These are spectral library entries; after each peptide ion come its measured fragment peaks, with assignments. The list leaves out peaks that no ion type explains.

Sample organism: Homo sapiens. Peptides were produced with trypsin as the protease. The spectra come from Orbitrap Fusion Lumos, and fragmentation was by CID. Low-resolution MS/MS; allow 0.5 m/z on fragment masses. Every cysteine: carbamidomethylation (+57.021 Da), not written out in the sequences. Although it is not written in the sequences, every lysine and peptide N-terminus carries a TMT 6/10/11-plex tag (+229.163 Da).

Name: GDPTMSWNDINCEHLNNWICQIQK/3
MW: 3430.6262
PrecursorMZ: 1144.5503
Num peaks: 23
376.25 24 y1
402.20 100 b2
504.41 53 y2
617.42 30 y3
731.43 25 b5
745.40 25 y4
905.51 100 y5
944.15 68 b14++
1000.60 49 b15++ or y6-H2O
1018.73 78 y6
1118.51 24 b8
1204.69 37 y7
1205.79 52 y17-H2O++
1207.98 55 b18++
1233.59 66 b9
1264.36 42 b19++
1318.71 33 y8
1346.65 36 b10
1347.59 34 b10 M+1
1432.81 64 y9
1545.89 30 y10
1749.79 30 b13
1750.78 40 b13 M+1
Confidence in the match: very strong

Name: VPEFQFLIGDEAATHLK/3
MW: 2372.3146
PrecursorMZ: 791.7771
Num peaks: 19
329.28 23 b1
376.23 47 y1
489.35 100 y2
555.30 19 b3
602.56 21 b8++
626.27 54 y3
627.28 19 y3 M+1
699.17 18 y11++
727.43 32 y4
744.06 18 b11-H2O++
772.56 24 y12++
830.42 51 b5
831.60 15 b5 M+1
869.49 15 y6
943.26 19 b15++
977.57 15 b6
999.51 22 b16++
1090.59 21 b7
1170.68 22 y9
Confidence in the match: very strong